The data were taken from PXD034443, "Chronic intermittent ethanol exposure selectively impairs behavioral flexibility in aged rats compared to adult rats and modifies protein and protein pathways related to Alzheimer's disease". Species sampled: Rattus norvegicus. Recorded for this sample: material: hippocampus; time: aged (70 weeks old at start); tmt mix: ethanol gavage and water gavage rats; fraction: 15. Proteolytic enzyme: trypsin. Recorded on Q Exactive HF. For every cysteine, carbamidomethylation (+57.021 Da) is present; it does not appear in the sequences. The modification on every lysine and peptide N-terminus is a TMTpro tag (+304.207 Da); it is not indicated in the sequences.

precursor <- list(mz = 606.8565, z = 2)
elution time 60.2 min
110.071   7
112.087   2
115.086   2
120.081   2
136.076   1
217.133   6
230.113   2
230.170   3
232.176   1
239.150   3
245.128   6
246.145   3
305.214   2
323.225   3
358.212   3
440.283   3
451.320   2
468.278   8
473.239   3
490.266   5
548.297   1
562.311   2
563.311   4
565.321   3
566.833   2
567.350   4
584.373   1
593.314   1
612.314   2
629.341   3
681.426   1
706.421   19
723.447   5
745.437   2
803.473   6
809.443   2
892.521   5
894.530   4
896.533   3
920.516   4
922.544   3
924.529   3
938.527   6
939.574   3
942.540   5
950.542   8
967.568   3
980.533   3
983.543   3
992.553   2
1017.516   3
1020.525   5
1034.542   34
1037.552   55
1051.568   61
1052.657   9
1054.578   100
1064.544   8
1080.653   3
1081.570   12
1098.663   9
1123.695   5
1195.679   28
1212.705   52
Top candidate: YVRPFLN
Chance of being right: 40%
Runners-up: other 60%
Measured neutral mass: 1211.698 Da
Assigned peaks: 112.087 imm R-NH3 | 120.081 imm F | 136.076 imm Y | 246.145 y2 | 305.214 intact tag | 440.283 a1 | 468.278 b1 | 473.239 y4-NH3 | 490.266 y4 | 567.350 b2 | 629.341 y5-NH3 | 706.421 b3-NH3 | 723.447 b3 | 745.437 y6 | 803.473 b4-NH3 | 939.574 a5 | 950.542 b5-NH3 | 967.568 b5 | 1052.657 a6 | 1080.653 b6 | 1212.705 precursor